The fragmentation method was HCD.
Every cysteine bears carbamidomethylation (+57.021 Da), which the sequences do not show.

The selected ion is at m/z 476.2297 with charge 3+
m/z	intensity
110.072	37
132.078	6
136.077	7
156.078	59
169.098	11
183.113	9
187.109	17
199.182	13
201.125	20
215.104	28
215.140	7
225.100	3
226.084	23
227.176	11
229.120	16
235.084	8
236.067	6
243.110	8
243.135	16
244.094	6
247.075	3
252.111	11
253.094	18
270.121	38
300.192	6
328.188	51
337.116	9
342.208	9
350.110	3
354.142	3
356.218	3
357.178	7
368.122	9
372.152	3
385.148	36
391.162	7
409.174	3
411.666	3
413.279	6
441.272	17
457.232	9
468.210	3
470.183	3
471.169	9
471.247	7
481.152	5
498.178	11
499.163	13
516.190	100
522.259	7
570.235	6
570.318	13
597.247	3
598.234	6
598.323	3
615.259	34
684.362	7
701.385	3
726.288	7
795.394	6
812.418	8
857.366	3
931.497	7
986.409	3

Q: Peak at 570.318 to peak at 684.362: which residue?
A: Difference 114.044, in line with asparagine (N) (residue mass 114.043).

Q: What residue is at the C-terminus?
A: Histidine, H.

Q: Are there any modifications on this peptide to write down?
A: No modifications to list.

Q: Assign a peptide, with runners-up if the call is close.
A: VDILENQVMDNH
ID confidence: almost certain, 99%
Alternatives: nothing close

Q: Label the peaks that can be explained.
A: 110.072 [imm(H)], 156.078 [y1], 187.109 [a2], 199.182 [int. IL-CO], 201.125 [int. DI-CO], 215.104 [b2], 215.140 [int. LE-CO], 226.084 [int. EN-H2O], 227.176 [int. IL], 229.120 [int. DI], 243.110 [int. NQ], 243.135 [int. LE], 244.094 [int. EN], 247.075 [int. MD], 252.111 [y2-H2O], 253.094 [y2-NH3], 270.121 [y2], 300.192 [a3], 328.188 [b3], 354.142 [int. ENQ-H2O], 356.218 [int. ILE], 357.178 [int. LEN], 368.122 [y3-NH3], 372.152 [int. ENQ], 385.148 [y3], 413.279 [a4], 441.272 [b4], 471.247 [int. DILE], 498.178 [y4-H2O], 499.163 [y4-NH3], 516.190 [y4], 570.318 [b5], 597.247 [y5-H2O], 598.234 [y5-NH3], 615.259 [y5], 684.362 [b6], 726.288 [y6-NH3], 795.394 [b7-NH3], 812.418 [b7], 857.366 [y7], 986.409 [y8]

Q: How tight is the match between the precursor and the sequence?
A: Calculated m/z 476.2259 implies an error of +8.0 ppm.

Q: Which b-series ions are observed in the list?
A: b2, b3, b4, b5, b6 and b7.

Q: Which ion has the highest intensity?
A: m/z 516.190 = y4; the last 4 residues (MDNH), charge 1+.

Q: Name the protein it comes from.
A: Glutathione S-transferase Mu 5 (GSTM5, P46439), residues 97 to 108.